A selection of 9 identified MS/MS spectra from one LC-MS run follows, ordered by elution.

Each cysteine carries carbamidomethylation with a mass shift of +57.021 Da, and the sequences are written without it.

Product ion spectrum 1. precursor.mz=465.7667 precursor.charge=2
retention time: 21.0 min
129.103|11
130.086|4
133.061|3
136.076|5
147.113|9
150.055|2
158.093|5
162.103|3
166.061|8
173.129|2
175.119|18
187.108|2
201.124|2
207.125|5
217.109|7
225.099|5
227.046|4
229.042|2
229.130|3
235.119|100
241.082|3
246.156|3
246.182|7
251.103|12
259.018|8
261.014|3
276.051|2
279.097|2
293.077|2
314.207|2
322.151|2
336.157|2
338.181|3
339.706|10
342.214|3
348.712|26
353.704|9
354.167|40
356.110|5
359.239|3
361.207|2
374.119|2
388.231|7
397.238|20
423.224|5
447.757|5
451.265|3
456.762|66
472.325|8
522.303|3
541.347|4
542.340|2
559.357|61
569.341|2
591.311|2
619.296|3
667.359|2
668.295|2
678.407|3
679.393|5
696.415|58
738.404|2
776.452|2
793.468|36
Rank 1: HPHSLLAR
Match confidence: 0.99
Calculated monoisotopic mass: 929.5195 Da | Error: -0.7 ppm | Bond coverage: 7 of 7 | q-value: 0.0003 | Protein match: Phosphatidylinositol 4-phosphate 5-kinase-like protein 1 (PIP5KL1, Q5T9C9) | Taxon: Homo sapiens
Assignments:
y1-NH3 158.093
int. SL-CO 173.129
y1 175.119
int. SL 201.124
a2 207.125
b2-H2O 217.109
int. HS 225.099
y2-NH3 229.130
b2 235.119
y2 246.156
int. SLL 314.207
int. PHS 322.151
int. HSL 338.181
y6-H2O++ 339.706
y3-NH3 342.214
y6++ 348.712
b3-H2O 354.167
y3 359.239
y7-H2O++ 388.231
y7++ 397.238
int. HSLL 451.265
precursor-H2O++ 456.762
y4 472.325
y5-H2O 541.347
y5 559.357
y6-H2O 678.407
y6-NH3 679.393
y6 696.415
b7-H2O 738.404
y7 793.468

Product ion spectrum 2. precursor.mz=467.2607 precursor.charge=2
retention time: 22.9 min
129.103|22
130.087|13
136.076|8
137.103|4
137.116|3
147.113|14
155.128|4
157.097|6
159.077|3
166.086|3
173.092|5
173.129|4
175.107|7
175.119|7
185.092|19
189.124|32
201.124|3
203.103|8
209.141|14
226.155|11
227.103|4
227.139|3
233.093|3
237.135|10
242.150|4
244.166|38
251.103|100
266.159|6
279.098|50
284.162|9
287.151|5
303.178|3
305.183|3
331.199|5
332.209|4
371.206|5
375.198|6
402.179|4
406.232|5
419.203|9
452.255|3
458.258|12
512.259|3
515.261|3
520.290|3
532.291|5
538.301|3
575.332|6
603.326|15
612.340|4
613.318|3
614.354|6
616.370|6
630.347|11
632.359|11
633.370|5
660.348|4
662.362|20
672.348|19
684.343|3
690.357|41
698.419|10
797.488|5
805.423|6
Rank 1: FRDIASPK
Match confidence: 0.99
Calculated monoisotopic mass: 932.5080 Da | Error: -1.2 ppm | Bond coverage: 6 of 7 | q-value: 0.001 | Protein match: Cartilage acidic protein 1 (CRTAC1, Q9NQ79) | Taxon: Homo sapiens
Assignments:
y1-H2O 129.103
y1-NH3 130.087
y1 147.113
y2-H2O 226.155
y2-NH3 227.139
y2 244.166
b2-NH3 287.151
y3 331.199
b3-NH3 402.179
b3 419.203
precursor-H2O++ 458.258
b4-NH3 515.261
b4 532.291
a5 575.332
b5 603.326
y6-H2O 612.340
y6-NH3 613.318
y6 630.347
a6 662.362
b6-H2O 672.348
b6 690.357

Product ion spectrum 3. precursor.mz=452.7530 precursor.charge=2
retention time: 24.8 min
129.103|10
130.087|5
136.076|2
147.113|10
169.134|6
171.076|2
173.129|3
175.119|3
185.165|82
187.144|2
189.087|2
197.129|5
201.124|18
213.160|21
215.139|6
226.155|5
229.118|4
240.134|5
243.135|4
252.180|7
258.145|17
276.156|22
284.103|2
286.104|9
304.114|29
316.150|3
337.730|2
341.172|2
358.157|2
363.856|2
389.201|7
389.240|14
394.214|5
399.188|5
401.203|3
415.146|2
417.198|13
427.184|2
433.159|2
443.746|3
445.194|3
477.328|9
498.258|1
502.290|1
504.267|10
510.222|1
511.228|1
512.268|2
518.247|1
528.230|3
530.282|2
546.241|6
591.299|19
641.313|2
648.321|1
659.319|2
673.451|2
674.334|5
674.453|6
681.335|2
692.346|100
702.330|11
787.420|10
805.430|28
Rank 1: VLTSDIEK
Match confidence: 0.99
Calculated monoisotopic mass: 903.4913 Da | Error: +0.1 ppm | Bond coverage: 7 of 7 | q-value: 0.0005 | Protein match: NADP-dependent malic enzyme (ME1, P48163) | Taxon: Homo sapiens
Assignments:
y1-H2O 129.103
y1-NH3 130.087
y1 147.113
int. TS-H2O 171.076
a2 185.165
int. LT-CO 187.144
int. TS 189.087
int. LT-H2O 197.129
int. DI-CO 201.124
b2 213.160
int. LT 215.139
int. DI 229.118
int. IE 243.135
y2-H2O 258.145
y2 276.156
int. TSD-H2O 286.104
int. TSD 304.114
int. SDI 316.150
y3 389.240
y7-H2O++ 394.214
int. LTSD 417.198
precursor-H2O++ 443.746
int. SDIE 445.194
b5-H2O 498.258
y4 504.267
y5 591.299
y6-H2O 674.334
y6 692.346
y7-H2O 787.420
y7 805.430

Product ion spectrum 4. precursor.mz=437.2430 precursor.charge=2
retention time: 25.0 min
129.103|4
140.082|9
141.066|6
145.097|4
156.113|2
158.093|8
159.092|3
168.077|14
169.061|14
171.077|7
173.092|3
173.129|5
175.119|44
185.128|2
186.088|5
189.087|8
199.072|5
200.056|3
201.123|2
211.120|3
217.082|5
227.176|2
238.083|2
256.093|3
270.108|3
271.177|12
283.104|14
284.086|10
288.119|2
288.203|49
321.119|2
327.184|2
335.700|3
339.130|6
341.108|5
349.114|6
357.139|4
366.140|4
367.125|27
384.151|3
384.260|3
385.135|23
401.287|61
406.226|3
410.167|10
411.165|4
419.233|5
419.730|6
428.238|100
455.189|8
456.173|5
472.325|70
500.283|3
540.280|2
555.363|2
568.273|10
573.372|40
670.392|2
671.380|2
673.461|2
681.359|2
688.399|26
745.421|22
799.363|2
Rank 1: QGDTAILR
Match confidence: 0.99
Calculated monoisotopic mass: 872.4716 Da | Error: -0.2 ppm | Bond coverage: 7 of 7 | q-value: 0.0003 | Protein match: Limbic system-associated membrane protein (LSAMP, Q13449) | Taxon: Homo sapiens
Assignments:
int. TA-CO 145.097
a2 158.093
b2-H2O 168.077
b2-NH3 169.061
int. TA 173.092
y1 175.119
int. AI 185.128
b2 186.088
int. DT-CO 189.087
int. DT-H2O 199.072
int. DT 217.082
int. IL 227.176
int. DTA-H2O 270.108
y2-NH3 271.177
b3-H2O 283.104
b3-NH3 284.086
int. DTA 288.119
y2 288.203
y6-H2O++ 335.700
b4-H2O 384.151
y3-NH3 384.260
b4-NH3 385.135
y3 401.287
precursor-H2O++ 428.238
b5-H2O 455.189
b5-NH3 456.173
y4 472.325
y5-H2O 555.363
b6-H2O 568.273
y5 573.372
y6-H2O 670.392
b7-H2O 681.359
y6 688.399
y7 745.421

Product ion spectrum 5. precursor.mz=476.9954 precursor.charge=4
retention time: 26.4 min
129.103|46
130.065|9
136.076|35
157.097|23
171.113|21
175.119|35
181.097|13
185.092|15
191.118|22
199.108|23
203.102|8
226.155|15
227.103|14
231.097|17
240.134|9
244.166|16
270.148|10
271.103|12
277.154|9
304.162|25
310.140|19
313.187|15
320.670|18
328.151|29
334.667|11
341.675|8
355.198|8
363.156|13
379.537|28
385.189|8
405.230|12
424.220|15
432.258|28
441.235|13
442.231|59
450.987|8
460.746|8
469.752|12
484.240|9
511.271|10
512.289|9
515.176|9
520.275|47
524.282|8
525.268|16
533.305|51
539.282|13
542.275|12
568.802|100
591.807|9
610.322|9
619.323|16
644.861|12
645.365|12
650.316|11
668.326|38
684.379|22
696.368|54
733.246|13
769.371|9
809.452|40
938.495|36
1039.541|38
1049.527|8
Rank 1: SPKEPETPTELYTKER
Match confidence: 0.95
Calculated monoisotopic mass: 1903.9527 Da | Error: -0.1 ppm | Bond coverage: 14 of 15 | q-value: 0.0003 | Protein match: Filensin (BFSP1, Q12934) | Taxon: Homo sapiens
Assignments:
imm(Y) 136.076
b3++ 157.097
int. TP-CO 171.113
y1 175.119
int. TP-H2O 181.097
b2 185.092
int. TP 199.108
int. ET-CO 203.102
int. PK 226.155
int. EP 227.103
int. ET 231.097
b5++ 270.148
int. LY 277.154
y2 304.162
int. PET-H2O 310.140
b3 313.187
int. PET 328.151
b6++ 334.667
int. PKE 355.198
y9+++ 379.537
b7++ 385.189
y6++ 405.230
b4-H2O 424.220
y3 432.258
int. PTEL 441.235
b4 442.231
y7-H2O++ 460.746
y7++ 469.752
b9++ 484.240
y8-H2O++ 511.271
y8++ 520.275
y4 533.305
b5 539.282
y9++ 568.802
y10-H2O++ 610.322
y10++ 619.323
b6-H2O 650.316
b6 668.326
y5 696.368
b7 769.371
y6 809.452
y7 938.495
y8 1039.541

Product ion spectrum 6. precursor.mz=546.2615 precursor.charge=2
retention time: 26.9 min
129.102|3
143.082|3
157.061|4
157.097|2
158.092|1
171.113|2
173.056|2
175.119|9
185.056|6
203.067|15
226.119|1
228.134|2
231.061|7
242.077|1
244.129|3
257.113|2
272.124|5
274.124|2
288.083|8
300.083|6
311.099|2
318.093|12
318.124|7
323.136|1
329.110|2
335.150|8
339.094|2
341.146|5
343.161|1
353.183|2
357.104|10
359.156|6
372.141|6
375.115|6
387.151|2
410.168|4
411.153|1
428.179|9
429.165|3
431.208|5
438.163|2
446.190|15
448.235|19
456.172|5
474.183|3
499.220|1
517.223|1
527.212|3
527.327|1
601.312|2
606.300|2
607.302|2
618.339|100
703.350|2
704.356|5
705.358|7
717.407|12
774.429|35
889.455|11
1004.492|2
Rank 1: SDDGVAVICR
Match confidence: 0.99
Calculated monoisotopic mass: 1090.5077 Da | Error: +0.7 ppm | Bond coverage: 8 of 9 | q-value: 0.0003 | Protein match: Cell adhesion molecule 2 (CADM2, Q8N3J6) | Taxon: Homo sapiens
Assignments:
int. GV-CO 129.102
int. GV 157.097
y1-NH3 158.092
int. VA 171.113
int. DG 173.056
y1 175.119
b2-H2O 185.056
b2 203.067
int. GVA 228.134
int. DD 231.061
int. DGV 272.124
int. IC 274.124
int. DDG 288.083
b3-H2O 300.083
b3 318.093
y2-NH3 318.124
y2 335.150
int. DGVA 343.161
b4-H2O 357.104
b4 375.115
int. DDGV 387.151
y3-NH3 431.208
a5 446.190
y3 448.235
b5-H2O 456.172
b5 474.183
b6-H2O 527.212
y5-NH3 601.312
y5 618.339
y6 717.407
y7 774.429
y8 889.455
y9 1004.492

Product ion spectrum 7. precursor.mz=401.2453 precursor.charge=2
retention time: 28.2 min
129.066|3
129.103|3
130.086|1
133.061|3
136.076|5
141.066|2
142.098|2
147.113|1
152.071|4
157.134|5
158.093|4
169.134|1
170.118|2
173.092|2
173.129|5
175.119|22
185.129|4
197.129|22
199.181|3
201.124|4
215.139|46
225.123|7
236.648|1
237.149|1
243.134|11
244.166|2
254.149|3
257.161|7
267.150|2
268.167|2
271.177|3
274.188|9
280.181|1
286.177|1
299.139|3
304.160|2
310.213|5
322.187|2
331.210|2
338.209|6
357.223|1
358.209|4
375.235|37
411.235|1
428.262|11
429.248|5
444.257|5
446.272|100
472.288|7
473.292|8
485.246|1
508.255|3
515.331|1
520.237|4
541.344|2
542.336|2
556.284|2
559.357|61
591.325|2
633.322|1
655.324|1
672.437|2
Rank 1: ELIATVR
Match confidence: 0.99
Calculated monoisotopic mass: 800.4756 Da | Error: +0.6 ppm | Bond coverage: 6 of 6 | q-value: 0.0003 | Protein match: Flotillin-2 (FLOT2, Q14254) | Taxon: Homo sapiens
Assignments:
int. IA-CO 157.134
y1-NH3 158.093
int. AT 173.092
int. TV-CO 173.129
y1 175.119
int. IA 185.129
int. TV 201.124
a2 215.139
b2-H2O 225.123
b2 243.134
y2-NH3 257.161
int. IAT-H2O 268.167
y5-H2O++ 271.177
y2 274.188
y5++ 280.181
int. IAT 286.177
b3-H2O 338.209
y3-H2O 357.223
y3-NH3 358.209
y3 375.235
y4-H2O 428.262
y4-NH3 429.248
y4 446.272
y5-H2O 541.344
y5-NH3 542.336
y5 559.357
y6 672.437

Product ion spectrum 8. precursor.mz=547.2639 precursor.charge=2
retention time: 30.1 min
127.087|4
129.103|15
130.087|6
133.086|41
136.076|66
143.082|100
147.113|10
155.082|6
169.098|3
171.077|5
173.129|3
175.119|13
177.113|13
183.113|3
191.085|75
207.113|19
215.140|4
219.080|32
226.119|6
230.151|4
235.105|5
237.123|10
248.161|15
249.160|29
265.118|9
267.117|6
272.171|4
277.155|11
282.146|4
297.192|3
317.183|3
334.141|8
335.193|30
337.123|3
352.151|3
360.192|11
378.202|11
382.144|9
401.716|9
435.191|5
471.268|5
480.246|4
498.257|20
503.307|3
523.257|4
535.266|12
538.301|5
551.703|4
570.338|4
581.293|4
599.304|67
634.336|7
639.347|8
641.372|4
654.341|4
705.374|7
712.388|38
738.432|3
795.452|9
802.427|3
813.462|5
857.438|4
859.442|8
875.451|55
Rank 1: SMYITYSTK
Match confidence: 0.99
Calculated monoisotopic mass: 1092.5161 Da | Error: -2.6 ppm | Bond coverage: 7 of 8 | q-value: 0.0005 | Protein match: Thiamine transporter 2 (SLC19A3, Q9BZV2) | Taxon: Homo sapiens
Assignments:
y1-H2O 129.103
y1-NH3 130.087
imm(Y) 136.076
y1 147.113
a2 191.085
int. IT 215.140
b2 219.080
y2-H2O 230.151
int. TY-CO 237.123
y2 248.161
int. YI-CO 249.160
int. TY 265.118
int. YI 277.155
y3-H2O 317.183
int. TYS-H2O 334.141
y3 335.193
int. TYS 352.151
int. YIT-H2O 360.192
int. YIT 378.202
b3 382.144
y4-H2O 480.246
y4 498.257
y5-H2O 581.293
y5 599.304
y6 712.388
y7-H2O 857.438
y7 875.451

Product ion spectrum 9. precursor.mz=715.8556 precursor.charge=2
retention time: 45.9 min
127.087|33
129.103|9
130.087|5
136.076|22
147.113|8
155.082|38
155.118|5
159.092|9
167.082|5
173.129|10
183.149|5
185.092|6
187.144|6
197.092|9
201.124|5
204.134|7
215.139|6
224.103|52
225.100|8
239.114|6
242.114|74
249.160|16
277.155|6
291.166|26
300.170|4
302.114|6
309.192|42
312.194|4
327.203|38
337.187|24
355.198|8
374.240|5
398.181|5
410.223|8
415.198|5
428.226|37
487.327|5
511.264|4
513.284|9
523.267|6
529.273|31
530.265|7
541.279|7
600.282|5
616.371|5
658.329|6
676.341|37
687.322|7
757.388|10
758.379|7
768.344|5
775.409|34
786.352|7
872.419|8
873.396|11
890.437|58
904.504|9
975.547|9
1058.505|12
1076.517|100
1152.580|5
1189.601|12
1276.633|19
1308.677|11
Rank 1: GPSIWDVFTHSGK
Match confidence: 0.99
Calculated monoisotopic mass: 1429.6990 Da | Error: -1.7 ppm | Bond coverage: 11 of 12 | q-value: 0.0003 | Protein match: Lactase-like protein (LCTL, Q6UWM7) | Taxon: Homo sapiens
Assignments:
a2 127.087
y1-H2O 129.103
y1-NH3 130.087
y1 147.113
b2 155.082
imm(W) 159.092
int. PS-H2O 167.082
int. SI-CO 173.129
int. PS 185.092
int. SI 201.124
y2 204.134
b3-H2O 224.103
int. HS 225.100
int. TH 239.114
b3 242.114
y3 291.166
int. IW 300.170
int. WD 302.114
a4 327.203
b4-H2O 337.187
b4 355.198
int. IWD 415.198
y4 428.226
y5-H2O 511.264
a5 513.284
b5-H2O 523.267
y5 529.273
b5 541.279
y6-H2O 658.329
y6 676.341
y7-NH3 758.379
y7 775.409
y8-H2O 872.419
y8 890.437
y9-H2O 1058.505
y9 1076.517
y10 1189.601
y11 1276.633

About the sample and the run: The sample was taken from Homo sapiens. Sample details: material: lens fiber cells; extract: urea-insoluble fraction. The proteins underwent trypsin digestion. Instrument = Q Exactive; fragmentation = HCD.